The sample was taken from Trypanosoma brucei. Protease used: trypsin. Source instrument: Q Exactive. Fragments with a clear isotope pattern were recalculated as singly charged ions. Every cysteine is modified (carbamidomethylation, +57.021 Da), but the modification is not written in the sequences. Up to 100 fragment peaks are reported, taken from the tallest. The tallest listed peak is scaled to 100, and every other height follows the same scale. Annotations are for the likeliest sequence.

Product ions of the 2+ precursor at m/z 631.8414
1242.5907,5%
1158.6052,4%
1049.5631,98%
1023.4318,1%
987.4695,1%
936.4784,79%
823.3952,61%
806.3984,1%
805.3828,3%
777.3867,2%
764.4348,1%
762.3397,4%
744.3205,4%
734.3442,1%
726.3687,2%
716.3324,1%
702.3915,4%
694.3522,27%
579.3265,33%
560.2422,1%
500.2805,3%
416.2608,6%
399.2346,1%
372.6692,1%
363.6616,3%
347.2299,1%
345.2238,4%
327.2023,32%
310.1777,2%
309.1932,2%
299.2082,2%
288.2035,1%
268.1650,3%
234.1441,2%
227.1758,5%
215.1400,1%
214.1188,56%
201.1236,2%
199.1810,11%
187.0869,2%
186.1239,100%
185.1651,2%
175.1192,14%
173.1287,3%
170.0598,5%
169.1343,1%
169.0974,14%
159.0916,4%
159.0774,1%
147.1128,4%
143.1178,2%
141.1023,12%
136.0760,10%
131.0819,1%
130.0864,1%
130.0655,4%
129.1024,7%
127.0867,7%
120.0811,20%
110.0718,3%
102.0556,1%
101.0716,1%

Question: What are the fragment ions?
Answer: y1 +R at 175.1192, y2 +L at 288.2035, y3 +G at 345.2238, y4 +A at 416.2608, y5 +Y at 579.3265, y6 +D at 694.3522, y7 +E at 823.3952, y8 +L at 936.4784, y9 +L at 1049.5631, b2 +NV at 214.1188, b3 +L at 327.2023, y4-NH3 at 399.2346, y7-H2O at 805.3828, b3-H2O at 309.1932, b3-NH3 at 310.1777, a2 at 186.1239, a3 at 299.2082, internal LL-CO at 199.1810, internal LL at 227.1758, imm(E) at 102.0556, imm(Y) at 136.0760

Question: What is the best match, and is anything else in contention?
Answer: NVLLEDYAGLR
Chance of being right: 0.99
Close rivals: none close